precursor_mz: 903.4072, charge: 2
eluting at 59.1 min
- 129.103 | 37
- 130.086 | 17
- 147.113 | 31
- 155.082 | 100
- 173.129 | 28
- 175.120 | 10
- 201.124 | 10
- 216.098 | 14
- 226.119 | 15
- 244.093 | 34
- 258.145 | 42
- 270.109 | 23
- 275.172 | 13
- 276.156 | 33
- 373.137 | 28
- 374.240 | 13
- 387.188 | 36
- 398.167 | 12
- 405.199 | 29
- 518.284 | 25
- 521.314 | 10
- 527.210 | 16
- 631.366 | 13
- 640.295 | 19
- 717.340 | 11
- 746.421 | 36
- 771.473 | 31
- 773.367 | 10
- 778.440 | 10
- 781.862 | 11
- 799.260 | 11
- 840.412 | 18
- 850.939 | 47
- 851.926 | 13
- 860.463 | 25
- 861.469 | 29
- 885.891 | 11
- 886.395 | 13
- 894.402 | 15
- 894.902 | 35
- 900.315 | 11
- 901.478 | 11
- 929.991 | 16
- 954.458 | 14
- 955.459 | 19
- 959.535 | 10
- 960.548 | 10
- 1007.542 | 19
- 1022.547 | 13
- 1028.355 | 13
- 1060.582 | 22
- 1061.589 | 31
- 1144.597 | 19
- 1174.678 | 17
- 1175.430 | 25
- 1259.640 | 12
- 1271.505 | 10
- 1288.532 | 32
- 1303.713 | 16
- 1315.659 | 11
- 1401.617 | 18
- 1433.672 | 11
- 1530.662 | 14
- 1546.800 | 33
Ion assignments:
- 147.11: y1 +K
- 276.16: y2 +E
- 405.20: y3 +E
- 518.28: y4 +I
- 631.37: y5 +L
- 778.44: y6 +F
- 1007.54: y8 +TQ
- 1144.60: y9 +H
- 1259.64: y10 +D
- 1433.67: y11 +C[Propionamide]
- 717.34: y11 2+
- 781.86: y12 2+ +E
- 244.09: b2 +NE
- 373.14: b3 +E
- 799.26: b6 +C[Propionamide]DH
- 900.32: b7 +T
- 1175.43: b9 +QF
- 1288.53: b10 +L
- 1401.62: b11 +I
- 1530.66: b12 +E
- 129.10: y1-H2O
- 130.09: y1-NH3
- 258.15: y2-H2O
- 387.19: y3-H2O
- 1271.51: b10-NH3
- 216.10: a2
- 894.40: p-H2O 2+
- 894.90: p-NH3 2+
Candidates, best first:
1. NEEC[Propionamide]DHTQFLIEEK (90%)
Mods: propionamide on C4
Molecular formula: C76H116N20O29S
Theoretical neutral mass: 1804.7938 Da
Precursor mass error: +3.4 ppm
Explained intensity: 45%
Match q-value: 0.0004
Residues whose order the peaks leave open: N1-E2

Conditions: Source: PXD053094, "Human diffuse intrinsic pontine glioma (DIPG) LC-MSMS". The sample is from Homo sapiens. The sample: material: anti-Flag immunoprecipitate from whole-cell lysate; extract: Flag affinity pull-down, SDS-PAGE gel bands. Digestion: trypsin. Tandem mass spectra were obtained on Q Exactive HF by means of HCD fragmentation.